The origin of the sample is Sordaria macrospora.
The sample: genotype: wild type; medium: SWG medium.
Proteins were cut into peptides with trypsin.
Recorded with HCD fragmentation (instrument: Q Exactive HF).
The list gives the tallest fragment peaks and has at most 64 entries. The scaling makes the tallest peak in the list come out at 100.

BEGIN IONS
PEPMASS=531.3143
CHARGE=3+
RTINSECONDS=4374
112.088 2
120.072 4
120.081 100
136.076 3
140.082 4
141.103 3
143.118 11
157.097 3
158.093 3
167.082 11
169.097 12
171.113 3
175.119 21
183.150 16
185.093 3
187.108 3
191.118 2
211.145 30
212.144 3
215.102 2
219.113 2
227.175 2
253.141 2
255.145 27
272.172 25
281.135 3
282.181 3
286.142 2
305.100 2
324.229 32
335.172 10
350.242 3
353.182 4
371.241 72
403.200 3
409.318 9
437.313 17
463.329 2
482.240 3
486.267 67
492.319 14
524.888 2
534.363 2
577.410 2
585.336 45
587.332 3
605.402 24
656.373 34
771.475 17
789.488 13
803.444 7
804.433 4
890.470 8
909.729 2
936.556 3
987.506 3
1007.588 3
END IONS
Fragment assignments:
175.119,y1+ +R
272.172,y2+ +P
371.241,y3+ +V
486.267,y4+ +D
585.336,y5+ +V
656.373,y6+ +A
803.444,y7+ +F
890.470,y8+ +S
211.145,b2+ +IP
324.229,b3+ +L
437.313,b4+ +L
534.363,b5+ +P
605.402,b6+ +A
789.488,b8+ +PS
936.556,b9+ +F
1007.588,b10+ +A
158.093,y1-NH3+
255.145,y2-NH3+
771.475,b8-H2O+
183.150,a2+
409.318,a4+
577.410,a6+
141.103,int. PA-CO
143.118,int. AV-CO
157.097,int. PS-CO
167.082,int. PS-H2O
169.097,int. PA
171.113,int. AV
185.093,int. PS
187.108,int. VD-CO
191.118,int. FA-CO
215.102,int. VD
219.113,int. FA
227.175,int. LL
282.181,int. LPA
286.142,int. AVD
353.182,int. PAPS
403.200,int. APSF
492.319,int. PLLPA
112.088,imm R-NH3
120.081,imm F
Putative peptide: IPLLPAPSFAVDVPR (confidence 98%)
Bonds covered: 13 of 14; Source protein: histidinol-phosphate transaminase (SMACR_00990, A0A8S8ZLS9); Precursor neutral mass: 1590.921 Da